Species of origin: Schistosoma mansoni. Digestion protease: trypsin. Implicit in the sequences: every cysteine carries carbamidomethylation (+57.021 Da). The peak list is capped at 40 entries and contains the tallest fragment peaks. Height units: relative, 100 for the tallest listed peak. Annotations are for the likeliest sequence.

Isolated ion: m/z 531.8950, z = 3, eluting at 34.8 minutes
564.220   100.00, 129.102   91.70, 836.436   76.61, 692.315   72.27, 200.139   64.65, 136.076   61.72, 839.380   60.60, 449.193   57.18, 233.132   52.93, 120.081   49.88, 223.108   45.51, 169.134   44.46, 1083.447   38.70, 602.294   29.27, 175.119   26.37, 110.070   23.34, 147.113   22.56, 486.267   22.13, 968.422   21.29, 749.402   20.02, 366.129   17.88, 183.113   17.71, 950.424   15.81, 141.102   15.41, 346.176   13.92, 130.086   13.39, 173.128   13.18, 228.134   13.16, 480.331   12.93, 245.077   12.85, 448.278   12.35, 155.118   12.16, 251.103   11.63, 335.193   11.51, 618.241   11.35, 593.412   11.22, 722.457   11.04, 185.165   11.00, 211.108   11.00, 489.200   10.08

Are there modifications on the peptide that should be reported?
Yes, namely oxidation on M1.

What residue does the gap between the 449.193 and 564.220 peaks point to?
gap=115.027; residue=aspartate (D); residue mass=115.027

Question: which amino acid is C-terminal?
R (arginine).

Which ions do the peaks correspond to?
m/z 175.119: y1 +R
m/z 449.193: y3 +NC
m/z 564.220: y4 +D
m/z 692.315: y5 +K
m/z 839.380: y6 +F
m/z 968.422: y7 +E
m/z 1083.447: y8 +D
m/z 233.132: a2
m/z 223.108: int. SY-CO
m/z 245.077: int. DE
m/z 251.103: int. SY
m/z 366.129: int. SYD
m/z 120.081: immonium F
m/z 136.076: immonium Y

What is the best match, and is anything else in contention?
M[+15.9949]ISYDEFKDNCR, near certain, 99%